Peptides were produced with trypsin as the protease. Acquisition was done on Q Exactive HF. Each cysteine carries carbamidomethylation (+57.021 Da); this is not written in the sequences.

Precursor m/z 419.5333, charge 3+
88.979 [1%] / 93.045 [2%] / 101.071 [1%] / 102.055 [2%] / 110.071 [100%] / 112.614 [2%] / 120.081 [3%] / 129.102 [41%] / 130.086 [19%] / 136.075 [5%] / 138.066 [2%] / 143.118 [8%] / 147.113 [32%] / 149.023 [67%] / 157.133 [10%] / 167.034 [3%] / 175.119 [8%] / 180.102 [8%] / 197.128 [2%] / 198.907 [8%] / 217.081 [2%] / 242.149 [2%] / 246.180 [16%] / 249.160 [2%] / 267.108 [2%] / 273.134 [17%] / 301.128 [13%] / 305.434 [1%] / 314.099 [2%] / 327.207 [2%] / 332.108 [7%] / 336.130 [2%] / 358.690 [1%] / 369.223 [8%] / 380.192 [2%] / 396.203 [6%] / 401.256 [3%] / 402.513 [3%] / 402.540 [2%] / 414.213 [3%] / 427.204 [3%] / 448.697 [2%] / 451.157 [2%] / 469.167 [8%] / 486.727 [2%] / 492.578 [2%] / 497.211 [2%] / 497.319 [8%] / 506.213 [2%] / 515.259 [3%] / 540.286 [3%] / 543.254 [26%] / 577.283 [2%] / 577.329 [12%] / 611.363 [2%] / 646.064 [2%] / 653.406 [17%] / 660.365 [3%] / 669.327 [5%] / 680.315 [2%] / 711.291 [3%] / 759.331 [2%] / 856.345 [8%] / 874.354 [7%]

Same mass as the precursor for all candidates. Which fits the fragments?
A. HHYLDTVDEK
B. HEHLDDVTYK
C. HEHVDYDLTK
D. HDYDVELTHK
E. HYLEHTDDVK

Which one? E, HYLEHTDDVK. How many b and y ions match? 2 for A, 2 for B, 2 for C, 1 for D and 9 for E.

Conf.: 99%
What each peak is: 102.055 [Imm-E], 110.071 [Imm-H], 129.102 [y1-H2O+], 130.086 [y1-NH3+], 136.075 [Imm-Y], 147.113 [y1+], 217.081 [int TD], 246.180 [y2+], 267.108 [int EH], 273.134 [a2+], 301.128 [b2+], 314.099 [int TDD-H2O], 332.108 [int TDD], 380.192 [int LEH], 396.203 [b3-H2O+], 414.213 [b3+], 448.697 [b7++], 469.167 [int HTDD], 497.211 [b8-H2O++], 506.213 [b8++], 515.259 [a4+], 543.254 [b4+], 577.283 [y5+], 680.315 [b5+]
Probable second peptide in the scan: AIGVKPPR (2+, m/z 419.27): 175.119 [y1+], 242.149 [b3+], 369.223 [y3+], 497.319 [y4+], 653.406 [y6+]